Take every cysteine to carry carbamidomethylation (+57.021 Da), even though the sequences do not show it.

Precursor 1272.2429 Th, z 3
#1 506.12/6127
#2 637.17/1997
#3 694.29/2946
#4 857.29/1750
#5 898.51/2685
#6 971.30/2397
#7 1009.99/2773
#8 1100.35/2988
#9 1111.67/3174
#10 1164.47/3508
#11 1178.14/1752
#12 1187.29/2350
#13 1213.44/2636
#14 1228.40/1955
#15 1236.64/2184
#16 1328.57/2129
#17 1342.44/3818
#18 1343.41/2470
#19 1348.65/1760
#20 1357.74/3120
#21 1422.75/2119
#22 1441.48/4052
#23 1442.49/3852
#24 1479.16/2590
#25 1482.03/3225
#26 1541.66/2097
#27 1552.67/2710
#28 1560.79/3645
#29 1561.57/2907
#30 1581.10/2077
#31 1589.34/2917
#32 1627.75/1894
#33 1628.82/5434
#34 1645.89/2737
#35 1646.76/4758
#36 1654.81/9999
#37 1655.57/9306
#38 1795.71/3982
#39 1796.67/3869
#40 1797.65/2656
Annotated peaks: 506.12: y4+, 637.17: y5+, 694.29: y6+, 857.29: y7+, 971.30: y8+, 1100.35: y9+, 1213.44: y10+, 1342.44: y11+, 1441.48: y12+, 1627.75: y14+, 1795.71: y16+, 898.51: y16++, 1328.57: y23++, 1009.99: b18++, 1187.29: b22++, 1236.64: b23++, 1357.74: b25++, 1479.16: b27++, 1560.79: b28++, 1589.34: b29++, 1654.81: b30++, 1348.65: b25-H2O++, 1178.14: b22-H2O++ or y21++, 1645.89: b30-H2O++ or b30-NH3++, 1343.41: y11+ iso1, 1442.49: y12+ iso1, 1796.67: y16+ iso1
Peptide call: GSDWLGDQDAIHYMTEQAPASVVELENYGMPFSR with an M+1 precursor
Certainty: highly likely
Modified residues: none | Residues whose order the peaks leave open: G1-I11, H12-A18, P19-A20, S21-V22, P31-R34

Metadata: Digested with trypsin. These are CID spectra. Fragments were measured at unit resolution, so match them within 0.5 m/z.